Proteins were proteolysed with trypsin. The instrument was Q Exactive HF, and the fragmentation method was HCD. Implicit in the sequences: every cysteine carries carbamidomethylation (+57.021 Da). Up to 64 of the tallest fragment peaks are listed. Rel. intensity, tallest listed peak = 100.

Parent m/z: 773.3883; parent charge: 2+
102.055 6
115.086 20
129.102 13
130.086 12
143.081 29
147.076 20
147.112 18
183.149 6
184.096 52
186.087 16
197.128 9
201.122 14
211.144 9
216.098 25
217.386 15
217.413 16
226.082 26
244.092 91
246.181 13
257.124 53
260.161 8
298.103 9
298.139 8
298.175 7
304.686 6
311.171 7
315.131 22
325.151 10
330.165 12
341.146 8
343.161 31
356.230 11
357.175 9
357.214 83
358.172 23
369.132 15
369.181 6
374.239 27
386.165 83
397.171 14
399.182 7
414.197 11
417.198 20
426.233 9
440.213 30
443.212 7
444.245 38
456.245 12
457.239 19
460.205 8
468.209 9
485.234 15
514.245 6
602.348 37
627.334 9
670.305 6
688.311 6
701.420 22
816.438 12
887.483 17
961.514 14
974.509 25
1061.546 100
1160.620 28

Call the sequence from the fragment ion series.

At charge 2+, a precursor m/z of 773.3883 gives a neutral mass of 1544.762 Da.

y series read C-terminus first; origin at water plus a proton (19.018):
y1 147.112: +128.094 = K
y2 246.181: +99.069 = V
y3 374.239: +128.058 = Q
y? 602.348: +228.109 = a gap, perhaps D + L/I, or E + V, or M + P
y? 701.420: +99.072 = V
y? 816.438: +115.018 = D
y? 887.483: +71.045 = A
y? 974.509: +87.026 = S
y? 1061.546: +87.037 = S
y? 1160.620: +99.074 = V
Beyond the last y ion, up to the whole peptide (MH+): 385.15 = a gap (residues unknown)

For the b series, read from the N-terminus and start from a proton (1.007):
b2 143.081: +142.074 = a mass that would fit A + A
b3 257.124: +114.043 = N
b4 386.165: +129.041 = E
b5 485.234: +99.069 = V

These singly charged ions give only part of the sequence: <gap 142.074>NEVSSADV<gap 228.109>QVK.

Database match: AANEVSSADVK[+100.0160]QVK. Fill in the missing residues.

The gap of 142.074 is AA, calculated 142.074.
The gap of 228.109 is K[+100.0160], calculated 228.111.
The whole peptide comes to 1544.768 Da, against 1544.762 measured.

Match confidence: firm, 99%
Peak labels:
102.06,E immonium
115.09,a2
129.10,y1-H2O
130.09,y1-NH3
143.08,b2
147.11,y1
186.09,AN internal
216.10,NE-CO internal
226.08,NE-H2O internal
244.09,NE internal
246.18,y2
257.12,b3
315.13,ANE internal
325.15,NEV-H2O internal
343.16,NEV internal
356.23,y3-H2O
357.18,K[+100.0160]Q internal
357.21,y3-NH3
358.17,a4
374.24,y3
386.17,b4
414.20,ANEV internal
443.21,DVK[+100.0160] internal
444.25,y7++
456.25,VK[+100.0160]Q internal
457.24,a5
468.21,b5-NH3
485.23,b5
602.35,y4
701.42,y5
816.44,y6
887.48,y7
974.51,y8
1061.55,y9
1160.62,y10